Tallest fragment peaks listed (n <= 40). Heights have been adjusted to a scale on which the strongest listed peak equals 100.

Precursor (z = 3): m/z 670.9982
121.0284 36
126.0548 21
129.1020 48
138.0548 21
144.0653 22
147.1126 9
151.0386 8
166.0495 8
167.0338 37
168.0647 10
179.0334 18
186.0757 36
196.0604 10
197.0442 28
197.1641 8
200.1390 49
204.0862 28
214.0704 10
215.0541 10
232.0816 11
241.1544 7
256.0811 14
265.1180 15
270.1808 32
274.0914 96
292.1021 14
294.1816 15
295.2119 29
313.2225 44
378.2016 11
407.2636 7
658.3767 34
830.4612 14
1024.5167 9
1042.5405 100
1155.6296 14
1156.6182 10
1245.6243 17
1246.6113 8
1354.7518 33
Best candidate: AKLPDATPTELAK with O-linked sugar of composition HexNAc1Hex1NeuAc1 (+656.228 Da) (unlocalised) 0.90
Observed mass: 2009.973 Da
Peak identities:
  129.1020 y1-H2O
  138.0548 HexNAc fragment
  144.0653 HexNAc fragment
  147.1126 y1
  168.0647 HexNAc-2H2O
  186.0757 HexNAc-H2O
  200.1390 b2
  204.0862 HexNAc
  274.0914 NeuAc-H2O
  292.1021 NeuAc
  295.2119 b3-H2O
  313.2225 b3
  658.3767 y6
  830.4612 y8
  1042.5405 y10
  1155.6296 y11
  1354.7518 Y0

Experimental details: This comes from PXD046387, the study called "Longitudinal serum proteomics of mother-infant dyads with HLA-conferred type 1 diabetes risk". This sample is of Homo sapiens origin. Experimental condition: material: serum; clinical group: HLA-conferred type 1 diabetes risk. Digested with trypsin. The measurements used Q Exactive HF as the mass spectrometer and HCD for fragmentation.